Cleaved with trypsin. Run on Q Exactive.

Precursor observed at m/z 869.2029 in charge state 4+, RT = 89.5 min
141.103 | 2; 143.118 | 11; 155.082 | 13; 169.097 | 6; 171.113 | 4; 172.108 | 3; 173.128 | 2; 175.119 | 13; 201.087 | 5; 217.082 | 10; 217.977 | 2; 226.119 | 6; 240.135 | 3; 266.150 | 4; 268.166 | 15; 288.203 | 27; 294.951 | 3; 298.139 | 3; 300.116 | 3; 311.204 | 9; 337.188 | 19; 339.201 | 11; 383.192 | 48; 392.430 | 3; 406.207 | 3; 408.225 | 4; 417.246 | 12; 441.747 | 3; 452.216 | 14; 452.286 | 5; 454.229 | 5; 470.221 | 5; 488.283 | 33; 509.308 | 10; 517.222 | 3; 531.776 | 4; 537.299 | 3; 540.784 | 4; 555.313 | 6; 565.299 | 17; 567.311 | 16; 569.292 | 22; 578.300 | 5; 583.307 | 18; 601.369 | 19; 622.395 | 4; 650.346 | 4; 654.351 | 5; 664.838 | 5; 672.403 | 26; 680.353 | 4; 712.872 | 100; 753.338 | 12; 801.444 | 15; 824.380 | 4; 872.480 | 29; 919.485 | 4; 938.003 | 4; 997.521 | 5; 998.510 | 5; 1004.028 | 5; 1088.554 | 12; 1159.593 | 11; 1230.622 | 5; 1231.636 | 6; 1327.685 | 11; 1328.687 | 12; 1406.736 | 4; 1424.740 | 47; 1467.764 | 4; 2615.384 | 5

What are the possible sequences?
AVPAGILDTLTDTGAAPGLDSLPPAASEAEALAELR
Chance of being right: 0.98
Not ruled out: none close

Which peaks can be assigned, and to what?
m/z 141.10: int. PA-CO
m/z 143.12: a_2
m/z 155.08: int. PG
m/z 169.10: int. PA
m/z 171.11: b_2
m/z 175.12: y_1
m/z 201.09: int. EA
m/z 217.08: int. DT
m/z 226.12: int. PAG
m/z 240.14: int. AAP
m/z 266.15: int. PPA
m/z 268.17: b_3
m/z 288.20: y_2
m/z 311.20: a_4
m/z 337.19: int. PPAA
m/z 339.20: b_4
m/z 383.19: int. PGLD
m/z 417.25: y_3
m/z 452.29: int. PAGIL
m/z 470.22: int. PGLDS
m/z 488.28: y_4
m/z 509.31: b_6
m/z 567.31: int. PAGILD
m/z 583.31: int. PGLDSL
m/z 601.37: y_5
m/z 622.40: b_7
m/z 672.40: y_6
m/z 712.87: y_14++
m/z 801.44: y_7
m/z 872.48: y_8
m/z 1004.03: y_20++
m/z 1088.55: y_10
m/z 1159.59: y_11
m/z 1230.62: y_12
m/z 1231.64: y_12 M+1
m/z 1327.69: y_13
m/z 1328.69: y_13 M+1
m/z 1406.74: y_14-H2O
m/z 1424.74: y_14
m/z 1467.76: b_16